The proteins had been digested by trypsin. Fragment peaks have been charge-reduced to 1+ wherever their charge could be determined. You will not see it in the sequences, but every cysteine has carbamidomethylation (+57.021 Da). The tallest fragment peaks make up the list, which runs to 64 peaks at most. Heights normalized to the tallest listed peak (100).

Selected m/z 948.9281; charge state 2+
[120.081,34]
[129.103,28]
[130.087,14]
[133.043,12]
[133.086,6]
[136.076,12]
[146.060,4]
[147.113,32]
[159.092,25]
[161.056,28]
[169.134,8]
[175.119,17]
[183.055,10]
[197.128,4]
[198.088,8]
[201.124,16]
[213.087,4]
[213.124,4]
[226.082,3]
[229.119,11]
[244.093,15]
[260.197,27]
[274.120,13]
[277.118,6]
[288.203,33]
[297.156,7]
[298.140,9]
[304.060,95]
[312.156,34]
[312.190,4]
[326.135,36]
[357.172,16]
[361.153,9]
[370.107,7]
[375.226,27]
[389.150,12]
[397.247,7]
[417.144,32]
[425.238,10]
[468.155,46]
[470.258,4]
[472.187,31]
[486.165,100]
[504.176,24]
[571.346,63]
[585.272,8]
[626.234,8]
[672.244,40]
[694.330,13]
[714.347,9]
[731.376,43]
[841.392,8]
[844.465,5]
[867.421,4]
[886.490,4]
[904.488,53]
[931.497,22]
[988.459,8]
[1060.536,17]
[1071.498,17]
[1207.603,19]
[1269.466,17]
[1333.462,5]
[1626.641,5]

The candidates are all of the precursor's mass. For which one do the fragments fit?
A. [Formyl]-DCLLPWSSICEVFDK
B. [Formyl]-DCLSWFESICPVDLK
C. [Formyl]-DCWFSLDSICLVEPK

B
Ion types: b and y; matched: 3 for A, 12 for B and 3 for C.

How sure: 90%
Assignments: 147.11 y1; 260.20 y2; 375.23 y3; 571.35 y5; 731.38 y6; 844.47 y7; 931.50 y8; 1060.54 y9; 1207.60 y10; 304.06 b2; 417.14 b3; 504.18 b4; 129.10 y1-H2O; 130.09 y1-NH3; 714.35 y6-NH3; 486.17 b4-H2O; 672.24 b5-H2O; 389.15 a3; 169.13 internal PV-CO; 197.13 internal PV; 201.12 internal LS; 229.12 internal DL; 274.12 internal CL; 277.12 internal FE; 312.16 internal PVD; 361.15 internal CLS; 425.24 internal PVDL; 472.19 internal CPVD; 120.08 immonium F; 133.04 immonium C(cam); 159.09 immonium W